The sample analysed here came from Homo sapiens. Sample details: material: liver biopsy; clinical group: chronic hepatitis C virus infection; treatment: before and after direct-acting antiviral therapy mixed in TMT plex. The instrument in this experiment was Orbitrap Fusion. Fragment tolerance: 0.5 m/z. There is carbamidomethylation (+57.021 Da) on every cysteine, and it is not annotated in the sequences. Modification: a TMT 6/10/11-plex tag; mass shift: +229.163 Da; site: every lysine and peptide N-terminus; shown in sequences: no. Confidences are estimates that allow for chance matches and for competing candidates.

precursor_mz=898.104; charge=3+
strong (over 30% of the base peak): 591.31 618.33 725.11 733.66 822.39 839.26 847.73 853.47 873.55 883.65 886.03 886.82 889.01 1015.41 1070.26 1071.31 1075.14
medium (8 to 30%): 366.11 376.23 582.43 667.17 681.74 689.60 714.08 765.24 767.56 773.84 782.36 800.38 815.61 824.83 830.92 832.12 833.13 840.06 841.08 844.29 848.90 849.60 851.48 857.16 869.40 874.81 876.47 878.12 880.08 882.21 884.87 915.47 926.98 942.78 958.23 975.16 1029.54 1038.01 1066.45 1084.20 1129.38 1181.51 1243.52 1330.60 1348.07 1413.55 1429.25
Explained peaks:
b15-H2O++	853.47
y9++	591.31
b9+	1015.41
y6+	822.39
y4+	618.33
y13++	839.26
y11++	725.11
y14++	889.01
y1+	376.23
y5+	765.24
b11+	1243.52
b17-H3PO4++	915.47
b12+	1330.60
y9+	1181.51
y12++	782.36
b18++	1038.01
b19++ or y8-H2O+	1066.45
b16-H2O++	926.98
y10++	681.74
Shortlist:
- IGGDAATTVNNST[+79.9663]PDFGFGGQK, probability 85%
- IGGDAATTVNNS[+79.9663]TPDFGFGGQK, probability 15%
Mods: phosphorylation on T13
Molecular formula: C108[13C]8H181N28[15N]2O41P
Share of listed intensity explained: 36%
Protein match: Far upstream element-binding protein 2 (KHSRP, Q92945)
Protein positions: 88-109